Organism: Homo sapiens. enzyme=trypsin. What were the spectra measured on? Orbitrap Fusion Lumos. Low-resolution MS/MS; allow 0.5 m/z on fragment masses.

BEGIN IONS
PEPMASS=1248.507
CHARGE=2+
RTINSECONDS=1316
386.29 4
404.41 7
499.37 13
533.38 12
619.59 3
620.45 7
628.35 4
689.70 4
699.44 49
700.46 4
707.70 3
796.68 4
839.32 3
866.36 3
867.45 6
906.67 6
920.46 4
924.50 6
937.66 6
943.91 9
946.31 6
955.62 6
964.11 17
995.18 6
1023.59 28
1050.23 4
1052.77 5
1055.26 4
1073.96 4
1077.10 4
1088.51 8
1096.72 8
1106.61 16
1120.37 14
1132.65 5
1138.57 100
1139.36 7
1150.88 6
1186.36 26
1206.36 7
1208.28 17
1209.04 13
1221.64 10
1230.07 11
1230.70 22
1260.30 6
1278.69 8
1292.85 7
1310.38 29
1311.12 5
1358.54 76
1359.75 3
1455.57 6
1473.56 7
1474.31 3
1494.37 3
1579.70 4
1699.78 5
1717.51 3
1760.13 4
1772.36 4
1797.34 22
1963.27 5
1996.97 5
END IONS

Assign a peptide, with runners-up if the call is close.
1. [TMT6plex]-SSESSC[Carbamidomethyl]GVDGDY[Phospho]EDAELNPR: almost certain, 99%

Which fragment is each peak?
1138.57 = b9+; 1358.54 = y11+; 699.44 = y6+; 1310.38 = b11+; 1023.59 = b8+; 1186.36 = y9+; 1120.37 = b9-H2O+; 499.37 = y4+; 533.38 = b3+; 404.41 = b2+; 620.45 = b4+; 1473.56 = y12+; 924.50 = b7+; 867.45 = b6+; 1455.57 = y12-H2O+; 700.46 = y6+ M+1; 628.35 = y5+; 839.32 = a6+

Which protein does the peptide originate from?
Breakpoint cluster region protein (BCR, P11274), residues 235 to 254.

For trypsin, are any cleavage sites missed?
Missed cleavages: none.